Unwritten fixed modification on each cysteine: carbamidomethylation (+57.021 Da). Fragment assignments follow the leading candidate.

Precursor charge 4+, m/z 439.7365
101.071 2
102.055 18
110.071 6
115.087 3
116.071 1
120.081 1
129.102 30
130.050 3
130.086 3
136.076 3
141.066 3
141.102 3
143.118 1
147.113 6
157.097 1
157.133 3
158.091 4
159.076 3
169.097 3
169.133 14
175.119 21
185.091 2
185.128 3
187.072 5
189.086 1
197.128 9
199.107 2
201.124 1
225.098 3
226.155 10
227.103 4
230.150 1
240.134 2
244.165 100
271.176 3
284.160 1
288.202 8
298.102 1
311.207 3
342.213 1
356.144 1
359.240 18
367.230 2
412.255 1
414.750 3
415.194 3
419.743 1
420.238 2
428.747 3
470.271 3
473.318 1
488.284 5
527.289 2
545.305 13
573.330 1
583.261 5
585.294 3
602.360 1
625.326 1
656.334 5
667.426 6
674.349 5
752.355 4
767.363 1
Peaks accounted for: y1+ at 175.119, y3+ at 359.240, imm. E at 102.055, y5+ at 545.305, y2+ at 288.202, y4+ at 488.284, y6+ at 674.349, y6-H2O+ at 656.334, y1-NH3+ at 158.091, y2-NH3+ at 271.176, y4-H2O+ at 470.271, b8++ at 428.747, b8-NH3++ at 420.238, imm. Q at 101.071, y5-H2O+ at 527.289, y3-NH3+ at 342.213, b8-H2O++ at 419.743, int. PVS at 284.160, int. KPVS at 412.255, int. PEE at 356.144, b2+ at 230.150, b5+ at 573.330
Plausible peptides:
1. KTSQKPVSPEEGEALR: very high, 99%
Modified residues: none; Molecular formula: C74H126N22O27; Error: +0.4 ppm; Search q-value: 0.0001; From protein: Rho-type GTPase (rho-1, Q7RXU8); Residues: 134-149; Species: Neurospora crassa; Precursor neutral mass: 1754.917 Da; Residues whose order the peaks leave open: K1-T2, S3-K5, P6-S8, P9-E10

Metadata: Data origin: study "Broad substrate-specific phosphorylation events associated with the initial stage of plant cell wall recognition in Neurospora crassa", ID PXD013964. Derived from Neurospora crassa. The sample: strain: FGSC 2489; genotype: wild type; medium: Vogel's salts, pre-grown on 2% sucrose; treatment: glucomannodextrins; dose: 2 mM; time: 2 minute. The protease here was trypsin. Data were collected on Q Exactive.